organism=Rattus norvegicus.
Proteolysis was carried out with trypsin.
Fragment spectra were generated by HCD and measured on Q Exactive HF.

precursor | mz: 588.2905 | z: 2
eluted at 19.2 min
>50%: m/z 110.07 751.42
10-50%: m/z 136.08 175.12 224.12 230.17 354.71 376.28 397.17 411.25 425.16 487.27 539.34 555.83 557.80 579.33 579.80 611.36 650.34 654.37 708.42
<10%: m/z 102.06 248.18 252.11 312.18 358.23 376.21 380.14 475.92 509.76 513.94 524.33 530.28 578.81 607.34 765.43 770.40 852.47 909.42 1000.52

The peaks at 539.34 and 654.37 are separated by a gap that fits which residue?
The distance between the peaks is 115.03, which fits the residue mass of aspartate (D), 115.03.

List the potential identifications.
[Acetyl]-MNHPDYK[TMT6plex] [98%]

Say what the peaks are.
y1 at 376.28, y2 at 539.34, y3 at 654.37, y4 at 751.42, y4²⁺ at 376.21, b3 at 425.16, a3 at 397.17, internal NH-CO at 224.12, internal NH at 252.11, immonium H at 110.07, immonium Y at 136.08, cleaved tag at 230.17

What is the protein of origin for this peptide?
DIS3-like exonuclease 2 (Dis3l2, A0A0G2K6W6), residues 1 to 7.

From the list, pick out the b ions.
b3.

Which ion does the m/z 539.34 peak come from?
m/z 539.34 represents y2, namely the last 2 residues (YK), charge 1+.